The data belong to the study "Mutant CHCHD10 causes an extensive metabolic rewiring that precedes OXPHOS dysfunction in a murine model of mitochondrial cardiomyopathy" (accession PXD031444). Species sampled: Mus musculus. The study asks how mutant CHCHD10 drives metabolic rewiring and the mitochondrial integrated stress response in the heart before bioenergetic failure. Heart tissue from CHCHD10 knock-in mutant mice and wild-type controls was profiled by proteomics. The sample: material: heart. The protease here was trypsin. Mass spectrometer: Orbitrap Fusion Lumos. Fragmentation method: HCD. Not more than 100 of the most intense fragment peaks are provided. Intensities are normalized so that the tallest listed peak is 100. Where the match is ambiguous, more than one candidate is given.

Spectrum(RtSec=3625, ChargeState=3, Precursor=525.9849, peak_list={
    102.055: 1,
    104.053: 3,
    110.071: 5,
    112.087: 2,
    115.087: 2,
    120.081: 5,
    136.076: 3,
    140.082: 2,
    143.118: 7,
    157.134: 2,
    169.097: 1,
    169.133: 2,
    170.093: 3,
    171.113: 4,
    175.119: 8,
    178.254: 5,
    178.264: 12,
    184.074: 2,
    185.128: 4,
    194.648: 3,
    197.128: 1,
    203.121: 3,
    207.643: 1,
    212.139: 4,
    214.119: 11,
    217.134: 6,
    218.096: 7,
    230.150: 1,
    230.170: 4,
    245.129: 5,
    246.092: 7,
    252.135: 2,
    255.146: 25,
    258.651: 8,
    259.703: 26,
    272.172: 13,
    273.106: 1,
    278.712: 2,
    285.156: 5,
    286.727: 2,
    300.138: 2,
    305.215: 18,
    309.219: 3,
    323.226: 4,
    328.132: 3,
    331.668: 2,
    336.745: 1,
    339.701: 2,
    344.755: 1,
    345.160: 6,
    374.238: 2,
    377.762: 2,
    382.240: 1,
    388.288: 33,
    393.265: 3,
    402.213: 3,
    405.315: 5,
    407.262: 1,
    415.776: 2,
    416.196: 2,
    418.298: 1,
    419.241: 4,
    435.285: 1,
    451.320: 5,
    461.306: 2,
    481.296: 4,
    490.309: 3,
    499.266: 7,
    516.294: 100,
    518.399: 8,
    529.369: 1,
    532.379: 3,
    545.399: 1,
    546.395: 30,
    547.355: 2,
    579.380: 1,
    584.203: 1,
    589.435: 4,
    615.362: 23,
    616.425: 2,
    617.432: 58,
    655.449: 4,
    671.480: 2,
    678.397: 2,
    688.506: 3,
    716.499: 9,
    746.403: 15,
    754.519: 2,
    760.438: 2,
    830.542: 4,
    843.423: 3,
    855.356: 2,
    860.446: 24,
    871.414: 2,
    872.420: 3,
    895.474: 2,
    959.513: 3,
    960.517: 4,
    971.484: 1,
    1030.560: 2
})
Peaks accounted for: {"imm(M)": 104.053, "imm(R-17)": 112.087, "imm(F)": 120.081, "int. AV-28": 143.118, "int. LA-28": 157.134, "int. VP-28": 169.133, "int. AV": 171.113, "y1": 175.119, "int. LA": 185.128, "int. VP": 197.128, "int. VN": 214.119, "int. PF-28": 217.134, "int. NM-28": 218.096, "int. PF": 245.129, "int. NM": 246.092, "y2-17": 255.146, "y4^2+": 258.651, "y2": 272.172, "int. AVN": 285.156, "tag ion": 305.215, "b3^2+": 309.219, "int. VNM": 345.160, "y3-17": 402.213, "a1": 405.315, "b5-17^2+": 407.262, "b5^2+": 415.776, "int. AVNM": 416.196, "y3": 419.241, "b6^2+": 481.296, "y4-17": 499.266, "y4": 516.294, "a2": 518.399, "b2-17": 529.369, "b2": 546.395, "a3": 589.435, "y5": 615.362, "b3": 617.432, "a4": 688.506, "b4": 716.499, "y6": 746.403, "b5": 830.542, "y7-17": 843.423, "y7": 860.446, "y8": 959.513, "y9": 1030.560}
Interpretation: K[TMTpro]LAVNMVPFPR
P(correct): 0.98
Chemical formula: C67[13C]7H123N17[15N]2O16S
Monoisotopic mass: 1574.9291 Da
Error: +2.4 ppm
Intensity explained: 71%
Cleavages seen: 9 of 10
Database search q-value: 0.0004
Residues the ladder does not order: K1-L2